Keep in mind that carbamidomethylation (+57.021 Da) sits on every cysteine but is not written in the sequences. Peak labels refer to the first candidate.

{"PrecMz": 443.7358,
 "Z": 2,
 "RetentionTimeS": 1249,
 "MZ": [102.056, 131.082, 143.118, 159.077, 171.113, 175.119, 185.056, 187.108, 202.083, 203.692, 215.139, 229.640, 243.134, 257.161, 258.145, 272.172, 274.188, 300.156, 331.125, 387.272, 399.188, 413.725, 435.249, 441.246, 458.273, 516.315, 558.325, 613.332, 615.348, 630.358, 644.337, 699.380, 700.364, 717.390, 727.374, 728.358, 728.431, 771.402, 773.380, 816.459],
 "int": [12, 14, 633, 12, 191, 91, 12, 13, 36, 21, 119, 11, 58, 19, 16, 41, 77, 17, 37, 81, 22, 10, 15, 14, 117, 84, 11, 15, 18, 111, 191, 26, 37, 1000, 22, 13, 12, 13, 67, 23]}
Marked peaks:
175.119,y1+
274.188,y2+
458.273,y4+
229.640,y4++
644.337,y6+
773.380,y7+
243.134,b2+
300.156,b3+
257.161,y2-NH3+
441.246,y4-NH3+
215.139,a2+
102.056,E immonium
Rank 1: LEGEPSVR 99%
PTMs: none
Calculated monoisotopic mass: 885.4556 Da
Precursor error: +1.6 ppm
Share of listed intensity explained: 24%
Bond coverage: 6 of 7
Protein: Mitotic deacetylase-associated SANT domain protein (MIDEAS, Q6PJG2)
Organism: Homo sapiens
Neutral mass: 885.457 Da
Probable second peptide in the scan: AVSNEIVR, charge 2, m/z 444.25; its peaks: b2+ 171.113, b3+ 258.145, y3+ 387.272, y4+ 516.315, y5+ 630.358, y6+ 717.390, y7+ 816.459

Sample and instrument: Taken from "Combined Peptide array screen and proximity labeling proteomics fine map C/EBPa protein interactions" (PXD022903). Species sampled: Homo sapiens. Experimental condition: strain: NB4; material: cells; extract: neutravidin pulldown of biotinylated proteins; method: BioID, label-free DDA, Q Exactive HF-X. The protein sample was treated with trypsin for digestion. Precursors were fragmented using HCD.